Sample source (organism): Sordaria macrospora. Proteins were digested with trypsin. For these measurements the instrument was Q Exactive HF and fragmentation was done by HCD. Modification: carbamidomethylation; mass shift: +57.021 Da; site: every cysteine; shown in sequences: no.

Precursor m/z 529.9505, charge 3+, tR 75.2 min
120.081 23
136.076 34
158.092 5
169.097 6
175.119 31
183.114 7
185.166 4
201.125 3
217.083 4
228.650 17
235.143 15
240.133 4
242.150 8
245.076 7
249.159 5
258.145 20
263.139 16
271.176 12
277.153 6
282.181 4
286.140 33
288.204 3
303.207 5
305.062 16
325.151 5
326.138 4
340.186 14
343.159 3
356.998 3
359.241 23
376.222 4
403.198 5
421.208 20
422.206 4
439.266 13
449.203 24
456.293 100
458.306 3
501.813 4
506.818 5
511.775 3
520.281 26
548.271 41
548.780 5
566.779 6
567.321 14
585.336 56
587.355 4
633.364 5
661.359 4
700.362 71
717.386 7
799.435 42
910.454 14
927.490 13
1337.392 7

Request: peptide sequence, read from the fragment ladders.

Since the precursor at m/z 529.9505 has charge 3+, its neutral mass is 1586.830 Da.

We read the y series from the C-terminus, starting from water plus a proton (19.018):
y1 175.119: +156.101 = R
y2 288.204: +113.085 = L/I
y3 359.241: +71.037 = A
y4 456.293: +97.052 = P
y5 585.336: +129.043 = E
y6 700.362: +115.026 = D
y7 799.435: +99.073 = V
y8 927.490: +128.055 = Q
From the final y ion to the full peptide (MH+): 660.35 = an open gap

b series | from N-terminus | start H+ (1.007):
b? 286.140: +285.133 = a gap that fits E + R, or V + W (order open)
b? 449.203: +163.063 = Y
b? 548.271: +99.068 = V
b? 661.359: +113.088 = L/I

Sequence with mass gaps: (285.133 Da)YVLQVDEPALR. L = Leu or Ile.

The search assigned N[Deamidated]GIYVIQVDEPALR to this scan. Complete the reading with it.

Gap 285.133 -> N[Deamidated]GI (285.132)
The peptide's calculated mass is 1586.830 Da.

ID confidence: very high
Peak assignments: imm. Y (136.076), y1-NH3 (158.092), internal-PA (169.097), y1 (175.119), internal-DE-CO (217.083), y4++ (228.650), internal-YV-CO (235.143), internal-IQ (242.150), internal-DE (245.076), internal-IY-CO (249.159), a3 (258.145), internal-YV (263.139), y2-NH3 (271.176), internal-IY (277.153), internal-PAL (282.181), b3 (286.140), y2 (288.204), internal-QVD (343.159), y3 (359.241), internal-IYV (376.222), a4 (421.208), y4-NH3 (439.266), b4 (449.203), y4 (456.293), a5 (520.281), b5 (548.271), y5-H2O (567.321), y5 (585.336), a6 (633.364), b6 (661.359), y6 (700.362), y7 (799.435), y8-NH3 (910.454), y8 (927.490)